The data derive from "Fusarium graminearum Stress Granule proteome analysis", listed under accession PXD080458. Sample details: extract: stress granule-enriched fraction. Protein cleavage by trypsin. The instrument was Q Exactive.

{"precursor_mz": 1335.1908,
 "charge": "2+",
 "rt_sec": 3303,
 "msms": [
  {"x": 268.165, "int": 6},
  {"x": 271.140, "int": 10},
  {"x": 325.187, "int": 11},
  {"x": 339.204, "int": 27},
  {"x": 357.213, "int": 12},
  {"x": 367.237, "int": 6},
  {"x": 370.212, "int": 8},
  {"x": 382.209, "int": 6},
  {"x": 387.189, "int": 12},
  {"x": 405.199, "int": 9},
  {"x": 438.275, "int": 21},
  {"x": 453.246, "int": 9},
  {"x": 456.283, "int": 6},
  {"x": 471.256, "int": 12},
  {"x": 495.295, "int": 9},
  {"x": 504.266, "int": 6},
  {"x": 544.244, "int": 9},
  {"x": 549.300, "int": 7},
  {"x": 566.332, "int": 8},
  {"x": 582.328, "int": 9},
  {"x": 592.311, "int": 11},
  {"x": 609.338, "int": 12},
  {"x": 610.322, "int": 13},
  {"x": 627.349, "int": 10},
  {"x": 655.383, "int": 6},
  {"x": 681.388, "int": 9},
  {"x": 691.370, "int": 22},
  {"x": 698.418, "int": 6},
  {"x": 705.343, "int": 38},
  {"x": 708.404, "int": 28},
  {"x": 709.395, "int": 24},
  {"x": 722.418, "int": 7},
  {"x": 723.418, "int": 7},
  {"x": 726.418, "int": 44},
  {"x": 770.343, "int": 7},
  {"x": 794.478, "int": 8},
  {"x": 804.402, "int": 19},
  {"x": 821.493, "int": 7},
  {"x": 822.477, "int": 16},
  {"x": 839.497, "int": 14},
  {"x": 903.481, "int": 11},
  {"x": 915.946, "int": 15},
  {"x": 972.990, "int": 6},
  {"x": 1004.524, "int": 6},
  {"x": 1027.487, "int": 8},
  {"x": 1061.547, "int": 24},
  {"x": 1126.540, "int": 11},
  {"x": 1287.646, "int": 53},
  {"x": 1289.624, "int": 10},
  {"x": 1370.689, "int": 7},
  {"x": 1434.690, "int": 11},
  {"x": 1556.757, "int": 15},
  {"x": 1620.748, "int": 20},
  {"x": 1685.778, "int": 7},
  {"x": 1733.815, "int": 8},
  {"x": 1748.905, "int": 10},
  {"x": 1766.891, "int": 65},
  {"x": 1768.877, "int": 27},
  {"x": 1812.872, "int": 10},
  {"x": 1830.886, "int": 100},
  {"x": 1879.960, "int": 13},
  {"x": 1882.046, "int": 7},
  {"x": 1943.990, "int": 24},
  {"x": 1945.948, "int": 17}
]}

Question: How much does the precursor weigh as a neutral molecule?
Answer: M = (m/z − 1.00728) × 2 = 2668.367 Da.

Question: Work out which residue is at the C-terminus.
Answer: Lysine [K].

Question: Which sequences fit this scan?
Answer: AALTVGNVLPLGEM(+15.99)PEGTVVSNVEEK, probability 99%

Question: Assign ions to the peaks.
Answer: 268.165 = internal PLG | 271.140 = internal VGN | 339.204 = b(4)-H2O | 357.213 = b(4) | 370.212 = internal VGNV | 387.189 = y(3)-H2O | 405.199 = y(3) | 438.275 = b(5)-H2O | 456.283 = b(5) | 495.295 = b(6)-H2O | 504.266 = y(4) | 544.244 = internal PLGEM(+15.99) | 609.338 = b(7)-H2O | 610.322 = b(7)-NH3 | 627.349 = b(7) | 698.418 = a(8) | 705.343 = y(6) | 708.404 = b(8)-H2O | 709.395 = b(8)-NH3 | 726.418 = b(8) | 804.402 = y(7) | 821.493 = b(9)-H2O | 822.477 = b(9)-NH3 | 839.497 = b(9) | 903.481 = y(8) | 915.946 = y(17)++ | 1004.524 = y(9) | 1061.547 = y(10) | 1287.646 = y(12) | 1370.689 = y(13)-CH4SO | 1434.690 = y(13) | 1556.757 = y(15)-CH4SO | 1620.748 = y(15) | 1733.815 = y(16) | 1748.905 = b(18)-H2O | 1766.891 = b(18) | 1812.872 = y(17)-H2O | 1830.886 = y(17) | 1879.960 = y(18)-CH4SO | 1943.990 = y(18)

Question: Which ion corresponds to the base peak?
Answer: m/z 1830.886 represents y(17), namely the last 17 residues (PLGEMPEGTVVSNVEEK), charge 1+.

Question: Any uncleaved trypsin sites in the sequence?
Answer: No, none.

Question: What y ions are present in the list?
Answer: y3, y4, y6, y7, y8, y9, y10, y12, y13, y15, y16, y17 and y18.

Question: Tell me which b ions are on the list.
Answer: b4, b5, b7, b8, b9 and b18.